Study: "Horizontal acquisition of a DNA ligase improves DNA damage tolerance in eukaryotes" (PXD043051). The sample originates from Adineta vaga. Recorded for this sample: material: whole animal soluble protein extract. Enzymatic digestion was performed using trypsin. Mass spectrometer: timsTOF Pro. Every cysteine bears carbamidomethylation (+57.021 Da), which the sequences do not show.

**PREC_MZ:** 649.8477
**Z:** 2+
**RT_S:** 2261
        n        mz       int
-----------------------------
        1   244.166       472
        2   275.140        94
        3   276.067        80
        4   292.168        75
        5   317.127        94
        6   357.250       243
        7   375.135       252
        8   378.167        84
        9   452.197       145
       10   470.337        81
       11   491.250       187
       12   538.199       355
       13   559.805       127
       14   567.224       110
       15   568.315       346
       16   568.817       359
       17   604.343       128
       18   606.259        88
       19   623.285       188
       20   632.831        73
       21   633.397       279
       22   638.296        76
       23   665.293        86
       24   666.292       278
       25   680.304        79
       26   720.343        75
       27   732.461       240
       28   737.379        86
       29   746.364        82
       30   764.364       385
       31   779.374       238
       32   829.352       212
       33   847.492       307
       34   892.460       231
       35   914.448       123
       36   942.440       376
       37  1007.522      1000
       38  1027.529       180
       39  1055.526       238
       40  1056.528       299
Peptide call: YKCDVYLLPK - 0.99
PTMs: only the fixed ones | Calculated mass: 1297.6740 Da | Matched intensity: 78% | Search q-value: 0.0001 | Stretches of unproven order: P9-K10
Peak labels: 244.166 -> y2 | 275.140 -> b2-NH3 | 276.067 -> int CD | 292.168 -> b2 | 357.250 -> y3 | 375.135 -> int CDV | 378.167 -> int DVY | 452.197 -> b3 | 470.337 -> y4 | 491.250 -> int DVYL | 538.199 -> int CDVY | 559.805 -> y9-NH3 2+ | 567.224 -> b4 | 568.315 -> y9 2+ | 568.817 -> y9 2+ M+1 | 633.397 -> y5 | 638.296 -> a5 | 666.292 -> b5 | 732.461 -> y6 | 829.352 -> b6 | 847.492 -> y7 | 914.448 -> a7 | 942.440 -> b7 | 1007.522 -> y8 | 1027.529 -> a8 | 1055.526 -> b8 | 1056.528 -> b8 M+1